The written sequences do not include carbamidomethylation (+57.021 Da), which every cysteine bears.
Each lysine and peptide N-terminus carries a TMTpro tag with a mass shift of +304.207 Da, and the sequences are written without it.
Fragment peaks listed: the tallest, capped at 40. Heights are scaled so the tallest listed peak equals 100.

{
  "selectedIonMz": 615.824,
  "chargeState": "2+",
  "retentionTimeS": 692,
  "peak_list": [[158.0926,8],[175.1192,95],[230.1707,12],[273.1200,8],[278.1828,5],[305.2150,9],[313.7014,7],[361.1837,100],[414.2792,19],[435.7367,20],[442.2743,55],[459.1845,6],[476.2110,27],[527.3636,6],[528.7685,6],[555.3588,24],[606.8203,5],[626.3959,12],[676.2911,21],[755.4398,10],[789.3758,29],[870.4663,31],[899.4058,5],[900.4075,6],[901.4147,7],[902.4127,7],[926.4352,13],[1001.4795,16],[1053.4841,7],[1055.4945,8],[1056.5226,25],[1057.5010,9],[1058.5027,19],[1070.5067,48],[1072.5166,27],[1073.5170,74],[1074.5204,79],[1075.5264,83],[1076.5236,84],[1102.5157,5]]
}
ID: HIAEDADR
How sure: 0.99
PTMs: only the fixed ones | Bonds covered: 6 of 7 | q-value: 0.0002 | Precursor neutral mass: 1229.633 Da
Peak assignments: 158.0926 is y1-NH3, 175.1192 is y1, 273.1200 is y2-NH3, 305.2150 is whole tag, 361.1837 is y3, 414.2792 is a1, 435.7367 is b5 2+, 442.2743 is b1, 459.1845 is y4-NH3, 476.2110 is y4, 527.3636 is a2, 528.7685 is b7 2+, 555.3588 is b2, 606.8203 is precursor-H2O 2+, 626.3959 is b3, 676.2911 is y6, 755.4398 is b4, 789.3758 is y7, 870.4663 is b5, 1056.5226 is b7

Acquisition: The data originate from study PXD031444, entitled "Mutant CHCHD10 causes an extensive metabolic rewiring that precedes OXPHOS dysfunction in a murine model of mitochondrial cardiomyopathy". Organism: Mus musculus. The digest was prepared with trypsin. MS/MS on Orbitrap Fusion Lumos, fragmentation by HCD.